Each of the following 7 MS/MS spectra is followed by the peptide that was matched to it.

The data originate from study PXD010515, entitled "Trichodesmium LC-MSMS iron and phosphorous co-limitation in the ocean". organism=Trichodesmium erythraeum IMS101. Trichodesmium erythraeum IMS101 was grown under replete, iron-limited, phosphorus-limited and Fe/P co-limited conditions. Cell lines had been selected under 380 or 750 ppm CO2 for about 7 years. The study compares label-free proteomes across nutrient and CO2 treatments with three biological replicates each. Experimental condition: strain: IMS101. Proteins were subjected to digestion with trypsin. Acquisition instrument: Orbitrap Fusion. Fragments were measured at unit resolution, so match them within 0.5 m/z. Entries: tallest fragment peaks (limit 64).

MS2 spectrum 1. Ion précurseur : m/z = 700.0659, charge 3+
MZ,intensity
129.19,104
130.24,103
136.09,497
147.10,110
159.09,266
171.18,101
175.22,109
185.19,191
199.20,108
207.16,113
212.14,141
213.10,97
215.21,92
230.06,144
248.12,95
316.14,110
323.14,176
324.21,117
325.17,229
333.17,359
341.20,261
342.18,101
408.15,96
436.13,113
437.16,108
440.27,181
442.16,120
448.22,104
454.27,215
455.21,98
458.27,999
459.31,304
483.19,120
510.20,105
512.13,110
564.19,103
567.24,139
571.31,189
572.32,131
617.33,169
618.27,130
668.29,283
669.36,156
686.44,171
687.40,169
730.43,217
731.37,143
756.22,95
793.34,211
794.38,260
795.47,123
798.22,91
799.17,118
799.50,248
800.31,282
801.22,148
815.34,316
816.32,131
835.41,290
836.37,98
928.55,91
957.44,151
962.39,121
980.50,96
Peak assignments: 147.10 = y1 +K; 248.12 = y2 +T; 458.27 = y4 +PL; 686.44 = y6 +DI; 799.50 = y7 +I; 341.20 = b3 +LVQ; 333.17 = b6 2+ +PNL; 794.38 = b7 +E; 957.44 = b8 +Y; 440.27 = y4-H2O; 323.14 = b3-H2O; 185.19 = a2; 571.31 = y5 or y10 2+; 136.09 = imm. Y; 459.31 = y4 M+1; 795.47 = b7 M+1
Best candidate: LVQPNLEYLTQIDIPLTK
Match probability: 99%
Chemical formula: C97H160N22O29; Matched intensity: 39%

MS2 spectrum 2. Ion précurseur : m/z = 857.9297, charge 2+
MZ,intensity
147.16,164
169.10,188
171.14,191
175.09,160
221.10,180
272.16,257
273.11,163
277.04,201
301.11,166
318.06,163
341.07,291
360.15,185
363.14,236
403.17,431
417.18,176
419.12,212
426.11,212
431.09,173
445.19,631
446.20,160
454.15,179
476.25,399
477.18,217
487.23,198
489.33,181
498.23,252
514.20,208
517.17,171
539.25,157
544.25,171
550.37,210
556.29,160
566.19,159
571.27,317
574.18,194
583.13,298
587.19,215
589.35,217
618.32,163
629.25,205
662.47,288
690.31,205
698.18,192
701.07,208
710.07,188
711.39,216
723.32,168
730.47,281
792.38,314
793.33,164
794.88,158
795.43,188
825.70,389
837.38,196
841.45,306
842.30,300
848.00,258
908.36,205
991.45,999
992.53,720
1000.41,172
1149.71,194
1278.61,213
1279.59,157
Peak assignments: 147.16 = y1 +K; 363.14 = y3 +SE; 476.25 = y4 +L; 589.35 = y5 +I; 690.31 = y6 +T; 837.38 = y7 +F; 991.45 = y9 +PG; 1149.71 = y11 +GT; 1278.61 = y12 +E; 566.19 = b5; 571.27 = y5-H2O; 272.16 = b3-H2O; 419.12 = b4-H2O; 992.53 = y9 M+1; 1279.59 = y12 M+1
Best candidate: TSTFEGTPGFTILSEK
Match probability: 99%
Chemical formula: C77H119N17O27; Matched intensity: 30%

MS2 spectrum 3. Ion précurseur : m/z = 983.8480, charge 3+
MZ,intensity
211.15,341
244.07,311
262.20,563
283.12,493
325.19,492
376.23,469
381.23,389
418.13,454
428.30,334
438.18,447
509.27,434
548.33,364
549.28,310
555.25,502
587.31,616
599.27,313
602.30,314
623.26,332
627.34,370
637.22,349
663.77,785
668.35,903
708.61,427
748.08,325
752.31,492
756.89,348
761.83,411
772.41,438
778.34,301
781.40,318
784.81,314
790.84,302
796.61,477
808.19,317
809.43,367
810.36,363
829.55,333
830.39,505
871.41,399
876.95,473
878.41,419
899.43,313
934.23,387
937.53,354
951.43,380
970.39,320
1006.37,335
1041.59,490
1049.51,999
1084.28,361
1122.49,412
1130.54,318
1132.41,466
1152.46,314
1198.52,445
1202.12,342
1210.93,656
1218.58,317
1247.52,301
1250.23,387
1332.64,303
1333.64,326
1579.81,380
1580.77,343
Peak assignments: 587.31 = y5; 772.41 = y7 +GK; 871.41 = y8 +V; 970.39 = y9 +V; 1041.59 = y10 +A; 1579.81 = y16; 790.84 = y16 2+; 602.30 = y18 3+ +SH; 1152.46 = y23 2+; 1202.12 = y24 2+ +V; 548.33 = b5; 934.23 = b9; 244.07 = a3; 1580.77 = y16 M+1
Best candidate: LGTM[+15.9949]EVESALVSHPAVAEAAVVGKPDEVK
Match probability: 90%
Chemical formula: C128H213N33O44S; Matched intensity: 20%

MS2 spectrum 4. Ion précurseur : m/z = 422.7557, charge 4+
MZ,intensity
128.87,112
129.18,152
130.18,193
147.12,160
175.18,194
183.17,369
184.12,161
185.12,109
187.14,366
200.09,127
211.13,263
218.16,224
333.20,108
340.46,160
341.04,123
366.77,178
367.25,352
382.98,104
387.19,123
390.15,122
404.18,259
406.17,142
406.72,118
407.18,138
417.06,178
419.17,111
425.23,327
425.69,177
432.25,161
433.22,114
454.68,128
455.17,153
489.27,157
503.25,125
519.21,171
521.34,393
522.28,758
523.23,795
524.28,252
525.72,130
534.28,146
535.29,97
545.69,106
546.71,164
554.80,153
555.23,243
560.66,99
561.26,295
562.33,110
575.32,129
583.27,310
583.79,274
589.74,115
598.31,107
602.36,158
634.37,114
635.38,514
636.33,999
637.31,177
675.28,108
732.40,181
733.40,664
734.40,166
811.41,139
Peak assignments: 147.12 = y1 +K; 522.28 = y4 +VYI; 732.40 = y6 +LP; 583.79 = b11 2+; 602.36 = y5-NH3
Best candidate: EKGLTLVTNLPVYIK
Match probability: 90%
Chemical formula: C79H134N18O22; Matched intensity: 11%

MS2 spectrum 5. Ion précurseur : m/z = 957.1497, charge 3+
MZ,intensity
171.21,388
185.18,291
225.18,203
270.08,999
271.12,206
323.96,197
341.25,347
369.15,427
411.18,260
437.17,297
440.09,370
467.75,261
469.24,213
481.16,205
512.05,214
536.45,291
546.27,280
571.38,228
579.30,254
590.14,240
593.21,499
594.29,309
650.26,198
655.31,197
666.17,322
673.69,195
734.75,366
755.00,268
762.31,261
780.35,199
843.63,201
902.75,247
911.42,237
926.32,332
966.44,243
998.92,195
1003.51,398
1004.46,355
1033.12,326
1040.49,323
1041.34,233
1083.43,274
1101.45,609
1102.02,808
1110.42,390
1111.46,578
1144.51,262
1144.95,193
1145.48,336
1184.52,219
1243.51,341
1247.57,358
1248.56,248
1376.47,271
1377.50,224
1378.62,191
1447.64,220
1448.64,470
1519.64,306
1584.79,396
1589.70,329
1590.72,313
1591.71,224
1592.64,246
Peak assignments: 593.21 = y5; 926.32 = y8 +AMM; 1110.42 = y10 +AL; 1247.57 = y11 +H; 1376.47 = y12 +E; 1447.64 = y13 +A; 1589.70 = y15 +AA; 902.75 = y17 2+ +TI; 1101.45 = y21 2+; 1144.51 = y22 2+ +S; 270.08 = b3 +GIV; 369.15 = b4 +V; 185.18 = b4 2+; 998.92 = b21-H2O 2+; 1248.56 = y11 M+1; 1377.50 = y12 M+1; 1590.72 = y15 M+1
Best candidate: GIVVVNSPEGNTIAAAEHALAMMLSMSR
Match probability: 90%
Chemical formula: C121H205N35O39S3; Matched intensity: 31%

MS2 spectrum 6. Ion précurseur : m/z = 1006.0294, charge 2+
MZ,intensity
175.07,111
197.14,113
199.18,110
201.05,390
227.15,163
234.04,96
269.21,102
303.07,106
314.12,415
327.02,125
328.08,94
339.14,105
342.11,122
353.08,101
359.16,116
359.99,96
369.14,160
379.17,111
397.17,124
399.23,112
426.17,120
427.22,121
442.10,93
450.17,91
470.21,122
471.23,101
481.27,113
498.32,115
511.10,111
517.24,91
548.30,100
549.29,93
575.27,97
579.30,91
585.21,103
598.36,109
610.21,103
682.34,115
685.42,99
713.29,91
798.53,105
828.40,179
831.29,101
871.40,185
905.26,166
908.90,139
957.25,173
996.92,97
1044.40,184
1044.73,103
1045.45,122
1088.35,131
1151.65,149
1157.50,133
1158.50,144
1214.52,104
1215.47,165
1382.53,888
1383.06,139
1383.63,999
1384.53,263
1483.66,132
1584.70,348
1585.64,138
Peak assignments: 175.07 = y1 +R; 828.40 = y7; 957.25 = y8 +E; 1044.40 = y9 +S; 1157.50 = y10 +L; 579.30 = y10 2+; 1214.52 = y11 +G; 1382.53 = y13 +PA; 1483.66 = y14 +T; 1584.70 = y15 +T; 201.05 = b2 +SL; 314.12 = b3 +I; 427.22 = b4 +L; 399.23 = a4; 996.92 = parent-H2O 2+; 1585.64 = y15 M+1
Best candidate: SLILTTPAGLSEFGANYTR
Match probability: 99%
Chemical formula: C90H143N23O29; Matched intensity: 35%

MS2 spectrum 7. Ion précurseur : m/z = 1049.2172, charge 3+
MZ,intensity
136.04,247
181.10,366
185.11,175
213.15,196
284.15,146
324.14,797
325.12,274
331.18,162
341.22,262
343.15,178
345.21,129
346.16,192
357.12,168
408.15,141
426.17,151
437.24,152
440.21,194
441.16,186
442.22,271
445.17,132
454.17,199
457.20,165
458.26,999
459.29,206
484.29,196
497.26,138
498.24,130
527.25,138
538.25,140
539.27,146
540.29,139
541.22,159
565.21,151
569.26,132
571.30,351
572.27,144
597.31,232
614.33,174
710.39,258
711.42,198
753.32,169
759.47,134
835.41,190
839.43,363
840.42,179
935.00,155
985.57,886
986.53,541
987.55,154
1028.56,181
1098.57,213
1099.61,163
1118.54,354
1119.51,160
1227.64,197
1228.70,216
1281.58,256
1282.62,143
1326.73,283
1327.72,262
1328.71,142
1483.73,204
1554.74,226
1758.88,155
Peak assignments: 759.47 = y6; 985.57 = y8 +PE; 1098.57 = y9 +I; 1227.64 = y10 +E; 1326.73 = y11 +V; 324.14 = b2 +YC[+57.0215]; 437.24 = b3 +I; 538.25 = b4 +T; 484.29 = y4-H2O; 136.04 = imm. Y; 986.53 = y8 M+1; 1099.61 = y9 M+1; 1327.72 = y11 M+1
Best candidate: YC[+57.0215]ITNNDLVIVASEAGVVEIPEKEILEK
Match probability: 90%
Chemical formula: C139H229N33O47S; Matched intensity: 28%